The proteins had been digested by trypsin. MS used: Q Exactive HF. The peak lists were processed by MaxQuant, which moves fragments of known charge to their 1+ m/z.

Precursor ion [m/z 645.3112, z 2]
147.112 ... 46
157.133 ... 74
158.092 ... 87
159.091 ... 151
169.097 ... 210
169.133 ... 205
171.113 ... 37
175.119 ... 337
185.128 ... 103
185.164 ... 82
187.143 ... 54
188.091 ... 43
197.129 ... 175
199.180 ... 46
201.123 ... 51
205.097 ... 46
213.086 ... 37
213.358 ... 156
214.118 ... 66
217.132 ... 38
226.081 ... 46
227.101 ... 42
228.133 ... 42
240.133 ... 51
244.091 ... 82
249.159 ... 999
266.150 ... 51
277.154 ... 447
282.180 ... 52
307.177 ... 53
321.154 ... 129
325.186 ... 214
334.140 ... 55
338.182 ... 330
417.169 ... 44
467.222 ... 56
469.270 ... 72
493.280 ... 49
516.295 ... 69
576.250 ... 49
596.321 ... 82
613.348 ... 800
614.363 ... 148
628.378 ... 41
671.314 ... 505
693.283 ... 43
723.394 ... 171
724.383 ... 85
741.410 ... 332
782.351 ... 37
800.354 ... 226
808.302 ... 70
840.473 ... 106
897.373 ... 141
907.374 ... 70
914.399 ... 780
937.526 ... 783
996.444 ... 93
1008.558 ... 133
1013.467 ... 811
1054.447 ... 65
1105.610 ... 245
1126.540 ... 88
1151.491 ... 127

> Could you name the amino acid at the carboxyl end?
R, arginine.

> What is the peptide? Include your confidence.
1) YLVNEGFEYR [secure]

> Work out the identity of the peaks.
158.092: y1-17
175.119: y1
205.097: internal GF
214.118: internal VN
226.081: internal NE-18
244.091: internal NE
249.159: a2
277.154: b2
321.154: y2-17
334.140: internal EGF
338.182: y2
467.222: y3
671.314: y5
782.351: y6-18
800.354: y6
897.373: y7-17
914.399: y7
996.444: y8-17
1013.467: y8